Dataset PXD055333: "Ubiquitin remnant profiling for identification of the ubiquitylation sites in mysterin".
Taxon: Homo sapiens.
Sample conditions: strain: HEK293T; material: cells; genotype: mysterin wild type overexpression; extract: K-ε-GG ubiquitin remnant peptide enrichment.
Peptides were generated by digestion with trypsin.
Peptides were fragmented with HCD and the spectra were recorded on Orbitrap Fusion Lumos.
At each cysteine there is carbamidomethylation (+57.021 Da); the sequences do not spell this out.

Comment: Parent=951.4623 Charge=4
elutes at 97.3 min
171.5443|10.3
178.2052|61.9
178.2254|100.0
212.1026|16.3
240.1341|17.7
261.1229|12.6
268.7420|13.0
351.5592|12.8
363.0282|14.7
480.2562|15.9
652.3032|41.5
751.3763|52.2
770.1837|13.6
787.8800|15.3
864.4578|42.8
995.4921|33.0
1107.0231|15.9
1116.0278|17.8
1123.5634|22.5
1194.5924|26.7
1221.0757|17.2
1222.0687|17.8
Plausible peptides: {"SGFNPNQGFFK(+114.04)TTNEGLLYPNPAAQMLVGDSFAR": "possible, 60%", "something else": "possible, 40%"}
Explained peaks:
mz,ion
212.1026,internal NP
240.1341,internal PAA
261.1229,internal YP
480.2562,y4
652.3032,y6
751.3763,y7
864.4578,y8
995.4921,y9
1107.0231,b19-NH3²⁺
1123.5634,y10
1194.5924,y11
1221.0757,b21²⁺